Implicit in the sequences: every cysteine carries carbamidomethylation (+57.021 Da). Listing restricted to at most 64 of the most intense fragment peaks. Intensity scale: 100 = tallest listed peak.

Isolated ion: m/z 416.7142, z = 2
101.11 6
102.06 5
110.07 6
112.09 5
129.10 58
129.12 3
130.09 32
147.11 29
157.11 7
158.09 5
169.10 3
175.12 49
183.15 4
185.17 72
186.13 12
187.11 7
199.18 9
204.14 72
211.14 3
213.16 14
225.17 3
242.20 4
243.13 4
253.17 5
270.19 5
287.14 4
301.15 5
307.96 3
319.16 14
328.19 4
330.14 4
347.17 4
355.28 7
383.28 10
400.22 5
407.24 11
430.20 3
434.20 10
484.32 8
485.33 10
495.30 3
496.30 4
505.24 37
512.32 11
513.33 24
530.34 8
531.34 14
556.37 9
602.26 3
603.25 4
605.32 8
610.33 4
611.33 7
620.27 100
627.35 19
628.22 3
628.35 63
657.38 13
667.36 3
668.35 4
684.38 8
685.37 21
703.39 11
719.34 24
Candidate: IVDASGDR
Probability: 99%
PTMs: none; Molecular formula: C33H57N11O14; Calculated mass: 831.4086 Da; Error: +6.2 ppm; Matched intensity: 37%; Backbone bonds with an ion: 6 of 7; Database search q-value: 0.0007; Order not shown by the fragments: G6-D7
Labelled peaks:
101.11 6 ?
102.06 5 ?
110.07 6 ?
112.09 5 imm(R-NH3)
129.10 58 ?
129.12 3 imm(R)
130.09 32 ?
147.11 29 ?
157.11 7 y1-H2O
158.09 5 y1-NH3
169.10 3 ?
175.12 49 y1
183.15 4 ?
185.17 72 a2
186.13 12 ?
187.11 7 ?
199.18 9 ?
204.14 72 ?
211.14 3 ?
213.16 14 b2
225.17 3 ?
242.20 4 ?
243.13 4 ?
253.17 5 ?
270.19 5 ?
287.14 4 ?
301.15 5 ?
307.96 3 ?
319.16 14 ?
328.19 4 b3
330.14 4 y3-NH3
347.17 4 y3
355.28 7 ?
383.28 10 ?
400.22 5 ?
407.24 11 ?
430.20 3 ?
434.20 10 y4
484.32 8 ?
485.33 10 ?
495.30 3 ?
496.30 4 ?
505.24 37 y5
512.32 11 ?
513.33 24 ?
530.34 8 ?
531.34 14 ?
556.37 9 ?
602.26 3 y6-H2O
603.25 4 ?
605.32 8 ?
610.33 4 ?
611.33 7 ?
620.27 100 y6
627.35 19 ?
628.22 3 ?
628.35 63 ?
657.38 13 ?
667.36 3 ?
668.35 4 ?
684.38 8 ?
685.37 21 ?
703.39 11 ?
719.34 24 y7

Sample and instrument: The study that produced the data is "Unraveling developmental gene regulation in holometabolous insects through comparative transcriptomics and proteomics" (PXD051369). Derived from Bombyx mori. Sample details: material: whole animal; time: egg, freshly laid (white); stage: egg. The peptides result from digestion with trypsin. Data were collected with HCD fragmentation on Orbitrap Exploris 480.